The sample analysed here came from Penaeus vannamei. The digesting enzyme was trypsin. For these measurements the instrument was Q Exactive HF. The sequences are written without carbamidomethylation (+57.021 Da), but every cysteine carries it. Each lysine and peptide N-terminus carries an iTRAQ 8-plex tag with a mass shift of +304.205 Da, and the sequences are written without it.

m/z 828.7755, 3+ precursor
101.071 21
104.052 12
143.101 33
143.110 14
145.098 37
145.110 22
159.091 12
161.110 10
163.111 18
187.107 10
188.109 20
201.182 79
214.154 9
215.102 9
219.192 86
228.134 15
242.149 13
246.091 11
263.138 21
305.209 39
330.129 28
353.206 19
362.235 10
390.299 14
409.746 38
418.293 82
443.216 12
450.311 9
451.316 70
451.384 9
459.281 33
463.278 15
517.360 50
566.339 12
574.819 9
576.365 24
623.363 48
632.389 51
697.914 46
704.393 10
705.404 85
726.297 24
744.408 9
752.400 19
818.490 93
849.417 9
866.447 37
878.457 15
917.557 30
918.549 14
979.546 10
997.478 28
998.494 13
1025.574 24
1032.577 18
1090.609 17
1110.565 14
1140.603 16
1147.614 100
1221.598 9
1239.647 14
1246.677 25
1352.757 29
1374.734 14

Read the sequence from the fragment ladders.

The uncharged mass of the precursor at m/z 828.7755 (3+) is 2483.305 Da.

Take water plus a proton (19.018) as the start and read the y series from the C-terminus:
y1 451.316: +432.298 = K(+304.21)
y2 566.339: +115.023 = D
y3 623.363: +57.024 = G
y4 752.400: +129.037 = E
y5 866.447: +114.047 = N
y6 997.478: +131.031 = M
y7 1110.565: +113.087 = L/I
What is left from the last y ion to MH+: 1373.75 = a gap (residues unknown)

b ions: N-terminus first, starting mass one proton (1.007):
b1 362.235: +361.228 = G with the terminal +304.21
b2 463.278: +101.043 = T
b3 576.365: +113.087 = L/I
b4 705.404: +129.039 = E
b5 818.490: +113.086 = L/I
b6 917.557: +99.067 = V
b7 1032.577: +115.020 = perhaps D
b8 1147.614: +115.037 = D
b9 1246.677: +99.063 = V
b10 1374.734: +128.057 = Q

That gives GTLELV[115.020]DVQLMNEGDK; these steps do not settle the rest. Each L may be isoleucine.

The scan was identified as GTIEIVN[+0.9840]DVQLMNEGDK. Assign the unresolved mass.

The gap of 115.020 is N[+0.9840], calculated 115.027.
Peptide mass: 2483.304 Da (calculated).

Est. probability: 99%
Fragment ions: 101.071 Imm-Q; 104.052 Imm-M; 305.209 intact tag; 330.129 VN[+0.9840]D internal; 362.235 b1; 451.316 y1; 463.278 b2; 566.339 y2; 576.365 b3; 623.363 y3; 705.404 b4; 752.400 y4; 818.490 b5; 849.417 y5-NH3; 866.447 y5; 917.557 b6; 997.478 y6; 1032.577 b7; 1110.565 y7; 1147.614 b8; 1221.598 y8-NH3; 1246.677 b9; 1374.734 b10